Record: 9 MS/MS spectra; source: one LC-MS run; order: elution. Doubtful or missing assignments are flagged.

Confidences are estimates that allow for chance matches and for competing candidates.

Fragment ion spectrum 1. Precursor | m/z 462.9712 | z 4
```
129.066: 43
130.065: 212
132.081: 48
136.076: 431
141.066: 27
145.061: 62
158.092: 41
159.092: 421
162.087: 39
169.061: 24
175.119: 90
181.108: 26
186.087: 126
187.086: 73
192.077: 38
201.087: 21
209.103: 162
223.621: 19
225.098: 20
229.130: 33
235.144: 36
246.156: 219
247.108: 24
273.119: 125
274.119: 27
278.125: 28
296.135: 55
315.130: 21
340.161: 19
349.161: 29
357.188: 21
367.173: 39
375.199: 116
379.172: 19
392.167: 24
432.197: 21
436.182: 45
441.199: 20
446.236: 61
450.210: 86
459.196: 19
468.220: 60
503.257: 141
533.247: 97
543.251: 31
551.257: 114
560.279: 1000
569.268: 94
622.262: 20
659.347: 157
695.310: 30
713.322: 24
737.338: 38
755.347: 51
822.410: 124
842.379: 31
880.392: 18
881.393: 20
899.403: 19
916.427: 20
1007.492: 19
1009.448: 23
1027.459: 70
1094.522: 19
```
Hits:
* AHSATTWSGQYVGGAEAR	0.99
Theoretical neutral mass: 1847.8551 Da; Precursor mass error: +0.3 ppm; Taxon: Streptomyces avidinii
Ions assigned: 175.12 y(1), 246.16 y(2), 375.20 y(3), 446.24 y(4), 223.62 y(4)^2, 503.26 y(5), 560.28 y(6), 659.35 y(7), 822.41 y(8), 1007.49 y(10), 1094.52 y(11), 209.10 b(2), 296.14 b(3), 367.17 b(4), 468.22 b(5), 569.27 b(6), 755.35 b(7), 842.38 b(8), 899.40 b(9), 1027.46 b(10), 158.09 y(1)-NH3, 229.13 y(2)-NH3, 357.19 y(3)-H2O, 543.25 y(6)-NH3, 278.13 b(3)-H2O, 349.16 b(4)-H2O, 551.26 b(6)-H2O, 737.34 b(7)-H2O, 881.39 b(9)-H2O, 441.20 b(9)-H2O^2, 1009.45 b(10)-H2O, 181.11 a(2), 129.07 GA internal, 145.06 SG internal, 186.09 GQ internal, 201.09 AE internal, 225.10 HS internal, 273.12 SGQ internal, 274.12 WS internal, 315.13 GGAE internal, 436.18 SGQY internal, 459.20 WSGQ internal, 136.08 imm Y, 159.09 imm W

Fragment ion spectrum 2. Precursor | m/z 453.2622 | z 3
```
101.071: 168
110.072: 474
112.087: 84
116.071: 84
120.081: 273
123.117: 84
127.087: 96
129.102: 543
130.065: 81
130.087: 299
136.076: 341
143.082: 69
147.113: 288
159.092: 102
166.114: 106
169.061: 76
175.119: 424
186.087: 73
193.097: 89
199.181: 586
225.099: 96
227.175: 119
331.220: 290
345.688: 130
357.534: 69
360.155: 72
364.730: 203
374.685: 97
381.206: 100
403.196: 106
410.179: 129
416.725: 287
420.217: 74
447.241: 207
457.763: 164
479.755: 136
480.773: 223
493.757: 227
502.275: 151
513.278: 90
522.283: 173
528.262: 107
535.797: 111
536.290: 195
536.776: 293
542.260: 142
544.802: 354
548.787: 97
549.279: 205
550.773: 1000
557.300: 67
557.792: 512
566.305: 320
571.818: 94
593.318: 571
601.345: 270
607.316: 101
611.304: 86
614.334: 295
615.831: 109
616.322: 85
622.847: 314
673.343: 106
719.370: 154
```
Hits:
* ILQK[Carbamyl]AAPFDRR	0.85
Theoretical neutral mass: 1356.7626 Da; Precursor mass error: +1.6 ppm; Taxon: Homo sapiens
Ions assigned: 175.12 y(1), 331.22 y(2), 166.11 y(2)^2, 593.32 y(4), 345.69 y(5)^2, 381.21 y(6)^2, 416.73 y(7)^2, 502.28 y(8)^2, 566.31 y(9)^2, 622.85 y(10)^2, 227.18 b(2), 673.34 y(5)-NH3, 493.76 y(8)-NH3^2, 557.30 y(9)-H2O^2, 557.79 y(9)-NH3^2, 614.33 y(10)-NH3^2, 199.18 a(2), 360.16 PFD internal, 101.07 imm Q, 112.09 imm R-NH3, 120.08 imm F

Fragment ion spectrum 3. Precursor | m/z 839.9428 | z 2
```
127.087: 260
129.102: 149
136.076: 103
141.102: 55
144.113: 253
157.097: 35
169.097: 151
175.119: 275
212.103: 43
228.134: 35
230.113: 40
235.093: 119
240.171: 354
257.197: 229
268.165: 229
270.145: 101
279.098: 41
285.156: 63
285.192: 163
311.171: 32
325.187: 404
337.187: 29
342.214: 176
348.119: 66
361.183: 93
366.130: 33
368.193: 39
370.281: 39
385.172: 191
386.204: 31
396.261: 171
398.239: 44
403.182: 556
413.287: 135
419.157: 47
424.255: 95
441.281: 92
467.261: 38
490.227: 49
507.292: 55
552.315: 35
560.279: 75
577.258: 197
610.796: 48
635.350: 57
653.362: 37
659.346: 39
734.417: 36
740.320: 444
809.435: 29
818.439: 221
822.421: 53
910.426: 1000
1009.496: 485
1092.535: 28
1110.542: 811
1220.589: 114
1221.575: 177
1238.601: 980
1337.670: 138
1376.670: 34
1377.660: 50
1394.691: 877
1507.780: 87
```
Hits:
* K[Carbamyl]LGVQTVAVYSEADR	0.90
Theoretical neutral mass: 1677.8686 Da; Precursor mass error: +1.5 ppm; Taxon: Homo sapiens
Ions assigned: 175.12 y(1), 361.18 y(3), 490.23 y(4), 577.26 y(5), 740.32 y(6), 910.43 y(8), 1009.50 y(9), 1110.54 y(10), 1238.60 y(11), 1337.67 y(12), 1394.69 y(13), 1507.78 y(14), 285.19 b(2), 342.21 b(3), 441.28 b(4), 1092.54 y(10)-H2O, 1220.59 y(11)-H2O, 1221.58 y(11)-NH3, 610.80 y(11)-H2O^2, 1376.67 y(13)-H2O, 1377.66 y(13)-NH3, 268.17 b(2)-NH3, 325.19 b(3)-NH3, 424.26 b(4)-NH3, 552.32 b(5)-NH3, 653.36 b(6)-NH3, 144.11 a(1), 257.20 a(2), 413.29 a(4), 129.10 GV-CO internal, 157.10 GV internal, 212.10 QT-H2O internal, 228.13 VQ internal, 230.11 QT internal, 285.16 GVQ internal, 386.20 GVQT internal, 398.24 LGVQ internal, 136.08 imm Y

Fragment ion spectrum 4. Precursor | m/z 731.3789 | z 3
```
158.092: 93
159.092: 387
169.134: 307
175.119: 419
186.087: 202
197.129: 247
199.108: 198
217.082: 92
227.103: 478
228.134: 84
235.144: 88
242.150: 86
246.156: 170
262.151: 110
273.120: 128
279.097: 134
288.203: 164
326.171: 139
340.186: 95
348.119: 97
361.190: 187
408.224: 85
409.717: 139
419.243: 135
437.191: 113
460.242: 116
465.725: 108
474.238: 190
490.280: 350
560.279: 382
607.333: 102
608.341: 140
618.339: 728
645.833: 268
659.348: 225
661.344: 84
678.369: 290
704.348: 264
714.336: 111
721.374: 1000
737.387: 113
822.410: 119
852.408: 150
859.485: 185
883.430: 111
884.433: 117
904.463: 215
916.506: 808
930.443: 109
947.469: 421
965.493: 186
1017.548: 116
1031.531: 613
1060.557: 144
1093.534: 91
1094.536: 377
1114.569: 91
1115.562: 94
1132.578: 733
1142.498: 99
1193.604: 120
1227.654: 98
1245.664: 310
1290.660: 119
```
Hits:
* K[Carbamyl]IHNANPELTDGQIQAMLR	0.65
* [Carbamyl]-KIHNANPELTDGQIQAMLR	0.25
These differ only in where the modification sits.
Taxon: Homo sapiens
Ions assigned (top candidate): 175.12 y(1), 288.20 y(2), 419.24 y(3), 490.28 y(4), 618.34 y(5), 859.49 y(7), 916.51 y(8), 1031.53 y(9), 1132.58 y(10), 1245.66 y(11), 607.33 b(5), 721.37 b(6), 361.19 b(6)^2, 409.72 b(7)^2, 947.47 b(8), 474.24 b(8)^2, 1060.56 b(9), 158.09 y(1)-NH3, 1114.57 y(10)-H2O, 1227.65 y(11)-H2O, 704.35 b(6)-NH3, 930.44 b(8)-NH3, 465.73 b(8)-NH3^2, 186.09 NA internal, 199.11 PE-CO internal, 217.08 TD internal, 227.10 PE internal, 242.15 QI internal, 340.19 PEL internal, 437.19 HNAN internal

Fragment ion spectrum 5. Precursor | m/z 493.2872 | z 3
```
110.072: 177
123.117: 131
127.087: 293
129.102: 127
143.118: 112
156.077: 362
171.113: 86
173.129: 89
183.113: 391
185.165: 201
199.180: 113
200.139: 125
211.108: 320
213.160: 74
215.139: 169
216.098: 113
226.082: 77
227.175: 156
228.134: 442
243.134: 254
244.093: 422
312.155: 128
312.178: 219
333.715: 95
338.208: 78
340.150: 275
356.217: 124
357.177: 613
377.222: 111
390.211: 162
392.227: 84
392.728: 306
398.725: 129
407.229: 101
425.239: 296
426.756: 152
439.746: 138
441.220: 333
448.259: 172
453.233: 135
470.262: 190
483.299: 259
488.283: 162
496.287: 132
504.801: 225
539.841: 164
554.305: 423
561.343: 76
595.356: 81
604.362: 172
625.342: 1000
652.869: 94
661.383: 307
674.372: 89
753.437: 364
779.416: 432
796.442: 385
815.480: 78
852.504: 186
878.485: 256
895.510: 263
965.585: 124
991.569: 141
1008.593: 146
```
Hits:
* LNELLVK[Carbamyl]ALERH	0.90
Theoretical neutral mass: 1476.8413 Da; Precursor mass error: -1.0 ppm; Taxon: Homo sapiens
Ions assigned: 156.08 y(1), 312.18 y(2), 441.22 y(3), 554.31 y(4), 625.34 y(5), 796.44 y(6), 398.73 y(6)^2, 895.51 y(7), 448.26 y(7)^2, 1008.59 y(8), 504.80 y(8)^2, 561.34 y(9)^2, 228.13 b(2), 357.18 b(3), 470.26 b(4), 779.42 y(6)-NH3, 390.21 y(6)-NH3^2, 878.49 y(7)-NH3, 439.75 y(7)-NH3^2, 991.57 y(8)-NH3, 496.29 y(8)-NH3^2, 674.37 y(11)-NH3^2, 211.11 b(2)-NH3, 340.15 b(3)-NH3, 453.23 b(4)-NH3, 200.14 a(2), 185.17 LV-CO internal, 199.18 LL-CO internal, 213.16 LV internal, 215.14 EL-CO internal, 216.10 NE-CO internal, 226.08 NE-H2O internal, 227.18 LL internal, 243.13 EL internal, 244.09 NE internal, 338.21 ELL-H2O internal, 356.22 ELL internal, 110.07 imm H

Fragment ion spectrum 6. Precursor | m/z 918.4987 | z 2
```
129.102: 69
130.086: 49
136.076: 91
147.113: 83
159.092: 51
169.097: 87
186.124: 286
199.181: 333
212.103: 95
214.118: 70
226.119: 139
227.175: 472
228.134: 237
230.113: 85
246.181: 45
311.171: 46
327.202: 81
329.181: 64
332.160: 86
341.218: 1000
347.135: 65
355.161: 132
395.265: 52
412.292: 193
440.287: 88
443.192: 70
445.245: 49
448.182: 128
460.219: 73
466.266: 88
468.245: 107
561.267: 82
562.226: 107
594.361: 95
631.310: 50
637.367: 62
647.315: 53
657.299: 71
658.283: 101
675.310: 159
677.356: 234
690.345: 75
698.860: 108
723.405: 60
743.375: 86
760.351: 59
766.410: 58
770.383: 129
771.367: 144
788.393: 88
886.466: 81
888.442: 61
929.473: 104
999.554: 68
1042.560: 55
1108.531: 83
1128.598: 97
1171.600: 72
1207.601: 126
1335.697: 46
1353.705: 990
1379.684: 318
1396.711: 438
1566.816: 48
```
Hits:
* ILNVPQELYEK[Carbamyl]GYVK	0.85
Theoretical neutral mass: 1834.9829 Da; Precursor mass error: -0.0 ppm; Taxon: Homo sapiens
Ions assigned: 147.11 y(1), 246.18 y(2), 466.27 y(4), 637.37 y(5), 766.41 y(6), 929.47 y(7), 1042.56 y(8), 1171.60 y(9), 1396.71 y(11), 698.86 y(11)^2, 227.18 b(2), 341.22 b(3), 440.29 b(4), 129.10 y(1)-H2O, 130.09 y(1)-NH3, 1379.68 y(11)-NH3, 690.35 y(11)-NH3^2, 1353.71 b(11)-NH3, 677.36 b(11)-NH3^2, 199.18 a(2), 412.29 a(4), 186.12 NV-CO internal, 214.12 NV internal, 226.12 PQ internal, 228.13 LN internal, 311.17 NVP internal, 327.20 LNV internal, 355.16 PQE internal, 468.25 PQEL internal, 631.31 PQELY internal, 760.35 PQELYE internal, 136.08 imm Y

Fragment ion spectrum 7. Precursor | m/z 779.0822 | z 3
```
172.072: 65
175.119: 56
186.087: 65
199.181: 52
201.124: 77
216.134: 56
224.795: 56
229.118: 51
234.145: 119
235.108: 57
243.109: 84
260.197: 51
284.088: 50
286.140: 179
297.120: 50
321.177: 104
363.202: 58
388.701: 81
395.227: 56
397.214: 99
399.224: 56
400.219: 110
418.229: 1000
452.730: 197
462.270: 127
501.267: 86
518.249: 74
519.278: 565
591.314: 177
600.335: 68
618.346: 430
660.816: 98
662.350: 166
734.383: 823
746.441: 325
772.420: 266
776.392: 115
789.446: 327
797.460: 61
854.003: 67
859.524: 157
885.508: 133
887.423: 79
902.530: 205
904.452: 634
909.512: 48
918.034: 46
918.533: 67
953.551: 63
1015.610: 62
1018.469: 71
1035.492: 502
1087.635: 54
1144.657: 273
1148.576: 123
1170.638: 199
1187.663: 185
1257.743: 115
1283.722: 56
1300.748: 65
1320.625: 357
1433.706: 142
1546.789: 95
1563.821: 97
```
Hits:
* KAYVEANQMLGDLIK[Carbamyl]VTPSSK	0.90
Theoretical neutral mass: 2334.2253 Da; Precursor mass error: -0.2 ppm; Taxon: Homo sapiens
Ions assigned: 234.15 y(2), 321.18 y(3), 418.23 y(4), 519.28 y(5), 618.35 y(6), 789.45 y(7), 395.23 y(7)^2, 902.53 y(8), 1015.61 y(9), 1187.66 y(11), 1300.75 y(12), 363.20 b(3), 462.27 b(4), 591.31 b(5), 662.35 b(6), 776.39 b(7), 388.70 b(7)^2, 904.45 b(8), 452.73 b(8)^2, 1035.49 b(9), 518.25 b(9)^2, 1148.58 b(10), 1320.63 b(12), 660.82 b(12)^2, 1433.71 b(13), 1546.79 b(14), 216.13 y(2)-H2O, 400.22 y(4)-H2O, 501.27 y(5)-H2O, 600.34 y(6)-H2O, 772.42 y(7)-NH3, 885.51 y(8)-NH3, 1170.64 y(11)-NH3, 1283.72 y(12)-NH3, 887.42 b(8)-NH3, 1018.47 b(9)-NH3, 186.09 AN internal, 201.12 VT internal, 229.12 VE internal, 235.11 AY internal, 243.11 NQ internal, 286.14 LGD internal, 399.22 LGDL internal

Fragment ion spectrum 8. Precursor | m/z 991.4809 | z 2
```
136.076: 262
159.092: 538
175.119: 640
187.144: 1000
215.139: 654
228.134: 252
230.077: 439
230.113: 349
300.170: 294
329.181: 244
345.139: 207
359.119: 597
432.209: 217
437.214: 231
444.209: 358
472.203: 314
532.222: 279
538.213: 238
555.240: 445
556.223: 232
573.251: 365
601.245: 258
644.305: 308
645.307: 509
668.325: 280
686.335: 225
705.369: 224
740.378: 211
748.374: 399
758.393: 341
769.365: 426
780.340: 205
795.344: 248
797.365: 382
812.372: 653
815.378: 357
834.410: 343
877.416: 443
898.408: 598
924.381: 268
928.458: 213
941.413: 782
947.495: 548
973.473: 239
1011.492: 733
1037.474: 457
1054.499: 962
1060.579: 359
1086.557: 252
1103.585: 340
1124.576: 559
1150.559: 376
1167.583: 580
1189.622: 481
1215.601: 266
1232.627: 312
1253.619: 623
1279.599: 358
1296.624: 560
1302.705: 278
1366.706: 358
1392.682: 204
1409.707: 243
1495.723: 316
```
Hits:
* TLNDELEIIEGM[Oxidation]K[Carbamyl]FDR	0.70
Ions assigned: 175.12 y(1), 437.21 y(3), 812.37 y(6), 941.41 y(7), 1054.50 y(8), 1167.58 y(9), 1296.62 y(10), 1409.71 y(11), 215.14 b(2), 329.18 b(3), 444.21 b(4), 573.25 b(5), 686.34 b(6), 815.38 b(7), 928.46 b(8), 748.37 y(6)-CH4SO, 795.34 y(6)-NH3, 877.42 y(7)-CH4SO, 924.38 y(7)-NH3, 1037.47 y(8)-NH3, 1103.59 y(9)-CH4SO, 1150.56 y(9)-NH3, 1232.63 y(10)-CH4SO, 1279.60 y(10)-NH3, 1392.68 y(11)-NH3, 555.24 b(5)-H2O, 556.22 b(5)-NH3, 668.33 b(6)-H2O, 797.37 b(7)-H2O, 187.14 a(2), 228.13 LN internal, 230.08 ND internal, 359.12 NDE internal, 472.20 LNDE internal

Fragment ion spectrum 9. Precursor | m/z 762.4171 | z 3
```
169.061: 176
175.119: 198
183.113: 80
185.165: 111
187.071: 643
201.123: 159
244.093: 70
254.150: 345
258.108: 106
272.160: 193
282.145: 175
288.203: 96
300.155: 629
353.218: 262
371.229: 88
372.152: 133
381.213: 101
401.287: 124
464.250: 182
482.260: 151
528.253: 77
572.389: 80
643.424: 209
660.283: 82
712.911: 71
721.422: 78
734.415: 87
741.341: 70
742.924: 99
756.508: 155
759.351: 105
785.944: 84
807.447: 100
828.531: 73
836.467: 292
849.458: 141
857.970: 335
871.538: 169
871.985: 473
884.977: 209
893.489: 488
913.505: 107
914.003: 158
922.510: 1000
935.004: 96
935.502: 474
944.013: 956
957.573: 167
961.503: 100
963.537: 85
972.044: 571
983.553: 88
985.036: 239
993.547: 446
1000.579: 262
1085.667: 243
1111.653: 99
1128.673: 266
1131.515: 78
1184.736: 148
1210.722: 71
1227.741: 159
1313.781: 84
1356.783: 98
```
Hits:
* EGIVTATEQEVKEDIAK[Carbamyl]LLR	0.90
Theoretical neutral mass: 2284.2274 Da; Precursor mass error: +0.9 ppm; Taxon: Homo sapiens
Ions assigned: 175.12 y(1), 288.20 y(2), 401.29 y(3), 572.39 y(4), 643.42 y(5), 756.51 y(6), 871.54 y(7), 1000.58 y(8), 1128.67 y(9), 1227.74 y(10), 1356.78 y(11), 742.92 y(12)^2, 807.45 y(13)^2, 857.97 y(14)^2, 893.49 y(15)^2, 944.01 y(16)^2, 993.55 y(17)^2, 187.07 b(2), 300.16 b(3), 983.55 y(8)-NH3, 1111.65 y(9)-NH3, 1210.72 y(10)-NH3, 734.42 y(12)-NH3^2, 849.46 y(14)-NH3^2, 884.98 y(15)-NH3^2, 935.00 y(16)-H2O^2, 935.50 y(16)-NH3^2, 985.04 y(17)-NH3^2, 169.06 b(2)-H2O, 282.15 b(3)-H2O, 381.21 b(4)-H2O, 482.26 b(5)-H2O, 272.16 a(3), 183.11 VT-H2O internal, 201.12 VT internal, 258.11 EQ internal, 371.23 GIVT internal

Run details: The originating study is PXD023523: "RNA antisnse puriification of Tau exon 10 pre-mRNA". Taxon: Homo sapiens. The sample: strain: SH-SY5Y; material: cells; genotype: stably expressing Tau minigene; treatment: Tau minigene pre-mRNA probe pull-down; extract: RNA antisense purification after UV crosslinking. Protease: trypsin. Note that the data were acquired on Q Exactive HF with HCD fragmentation.